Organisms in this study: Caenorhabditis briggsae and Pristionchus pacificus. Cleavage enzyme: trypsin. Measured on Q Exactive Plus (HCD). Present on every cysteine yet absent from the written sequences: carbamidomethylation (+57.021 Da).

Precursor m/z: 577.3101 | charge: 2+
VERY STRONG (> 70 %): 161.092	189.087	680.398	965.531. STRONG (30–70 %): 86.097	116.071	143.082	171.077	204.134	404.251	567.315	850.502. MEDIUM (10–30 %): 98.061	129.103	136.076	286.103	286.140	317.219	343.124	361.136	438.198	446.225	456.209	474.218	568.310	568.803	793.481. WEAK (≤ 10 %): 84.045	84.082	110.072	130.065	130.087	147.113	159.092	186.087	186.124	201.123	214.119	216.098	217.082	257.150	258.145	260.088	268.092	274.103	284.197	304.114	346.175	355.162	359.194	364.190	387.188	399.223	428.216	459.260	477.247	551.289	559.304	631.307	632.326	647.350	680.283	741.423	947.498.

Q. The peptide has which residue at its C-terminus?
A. K, lysine.

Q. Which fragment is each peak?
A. 84.08 imm K-NH3 | 86.10 imm L/I | 129.10 y1-H2O | 130.09 y1-NH3 | 136.08 imm Y | 147.11 y1 | 161.09 a2 | 171.08 b2-H2O | 186.12 y2-H2O | 189.09 b2 | 201.12 int SI | 204.13 y2 | 217.08 int TD | 258.15 int SIG | 274.10 int TDG | 284.20 int GLI | 286.10 b3-H2O | 286.14 int DGL | 304.11 b3 | 317.22 y3 | 343.12 b4-H2O | 361.14 b4 | 387.19 int TDGL | 399.22 int DGLI | 404.25 y4 | 446.23 a5 | 456.21 b5-H2O | 474.22 b5 | 567.32 y5 | 680.40 y6 | 793.48 y7 | 850.50 y8 | 965.53 y9

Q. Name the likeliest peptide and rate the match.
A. STDGLIYSIGK [firm]

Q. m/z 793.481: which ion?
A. The peak at m/z 793.481 belongs to y7, i.e. the last 7 residues (LIYSIGK), charge 1+.

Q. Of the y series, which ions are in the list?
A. y1, y2, y3, y4, y5, y6, y7, y8 and y9.

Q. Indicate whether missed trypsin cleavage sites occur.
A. No.

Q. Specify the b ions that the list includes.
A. b2, b3, b4 and b5.